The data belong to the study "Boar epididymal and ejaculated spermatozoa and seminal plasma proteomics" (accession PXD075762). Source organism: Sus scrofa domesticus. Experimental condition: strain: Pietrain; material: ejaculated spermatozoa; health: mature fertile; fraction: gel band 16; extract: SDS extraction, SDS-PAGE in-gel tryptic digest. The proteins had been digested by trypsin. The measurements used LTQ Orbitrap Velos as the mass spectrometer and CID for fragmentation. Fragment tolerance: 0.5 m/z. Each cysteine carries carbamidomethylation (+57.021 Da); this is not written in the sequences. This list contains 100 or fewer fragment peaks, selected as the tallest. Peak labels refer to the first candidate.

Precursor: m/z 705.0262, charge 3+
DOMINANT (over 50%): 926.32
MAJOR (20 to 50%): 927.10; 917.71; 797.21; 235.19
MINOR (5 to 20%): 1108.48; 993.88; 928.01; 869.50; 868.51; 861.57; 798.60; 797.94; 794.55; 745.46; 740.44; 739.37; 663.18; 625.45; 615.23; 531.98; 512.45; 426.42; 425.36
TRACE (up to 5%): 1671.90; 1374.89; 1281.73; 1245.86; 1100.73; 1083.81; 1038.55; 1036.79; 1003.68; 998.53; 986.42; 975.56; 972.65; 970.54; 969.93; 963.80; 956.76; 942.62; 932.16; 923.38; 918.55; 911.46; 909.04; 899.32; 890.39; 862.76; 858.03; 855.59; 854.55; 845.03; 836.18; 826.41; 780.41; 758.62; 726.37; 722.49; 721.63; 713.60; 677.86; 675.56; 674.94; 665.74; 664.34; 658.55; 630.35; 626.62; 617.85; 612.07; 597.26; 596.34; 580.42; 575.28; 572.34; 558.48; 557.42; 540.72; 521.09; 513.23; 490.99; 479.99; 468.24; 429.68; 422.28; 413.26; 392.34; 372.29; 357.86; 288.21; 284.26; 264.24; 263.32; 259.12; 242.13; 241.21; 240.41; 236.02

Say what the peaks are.
288.21  y2
425.36  y3
512.45  y4
625.45  y5
868.51  y7
797.21  y13++
861.57  y14++
926.32  y15++
263.32  b2
392.34  b3
1003.68  b8
845.03  b14++
917.71  y15-NH3++
235.19  a2
626.62  y5 iso1
869.50  y7 iso1

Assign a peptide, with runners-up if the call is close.
1. YVEEPRTQLEENISHLR | near certain

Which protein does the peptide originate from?
MICOS complex subunit (APOO, A0A8D1MC70), residues 52 to 68.

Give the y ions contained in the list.
y2, y3, y4, y5, y7, y13, y14 and y15.

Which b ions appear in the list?
b2, b3, b8 and b14.

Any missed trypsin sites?
1 in total, after R6.